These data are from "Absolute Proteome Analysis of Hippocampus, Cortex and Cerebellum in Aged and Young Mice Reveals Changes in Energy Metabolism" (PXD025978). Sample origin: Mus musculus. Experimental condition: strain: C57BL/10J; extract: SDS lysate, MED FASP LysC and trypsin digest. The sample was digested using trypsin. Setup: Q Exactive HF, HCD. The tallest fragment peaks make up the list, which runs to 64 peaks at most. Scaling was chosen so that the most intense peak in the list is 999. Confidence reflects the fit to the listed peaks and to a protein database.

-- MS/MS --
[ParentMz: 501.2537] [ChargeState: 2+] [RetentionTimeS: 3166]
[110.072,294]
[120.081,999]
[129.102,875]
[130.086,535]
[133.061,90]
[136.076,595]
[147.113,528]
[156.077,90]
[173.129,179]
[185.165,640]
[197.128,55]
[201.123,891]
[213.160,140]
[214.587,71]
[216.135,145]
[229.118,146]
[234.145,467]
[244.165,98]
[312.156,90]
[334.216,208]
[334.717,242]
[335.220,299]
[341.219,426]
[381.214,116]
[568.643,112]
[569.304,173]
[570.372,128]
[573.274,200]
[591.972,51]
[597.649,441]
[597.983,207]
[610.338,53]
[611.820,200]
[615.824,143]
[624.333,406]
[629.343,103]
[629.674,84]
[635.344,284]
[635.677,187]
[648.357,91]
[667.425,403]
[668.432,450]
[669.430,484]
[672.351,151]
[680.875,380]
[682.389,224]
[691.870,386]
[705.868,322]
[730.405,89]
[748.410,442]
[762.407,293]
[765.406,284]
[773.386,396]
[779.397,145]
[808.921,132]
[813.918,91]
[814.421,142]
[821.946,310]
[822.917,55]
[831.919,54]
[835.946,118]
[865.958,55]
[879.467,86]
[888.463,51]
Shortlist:
1. DITVCEPPK, tentative
2. DLTVCEPPK, tentative
The sequence fits with Ile and with Leu.
Measured neutral mass: 1000.493 Da
Fragment annotation, assuming the first: y1 147.113, y2 244.165, y3 341.219, y5 573.274, y7 773.386, b2 229.118, y1-18 129.102, y1-17 130.086, b3-18 312.156, a2 201.123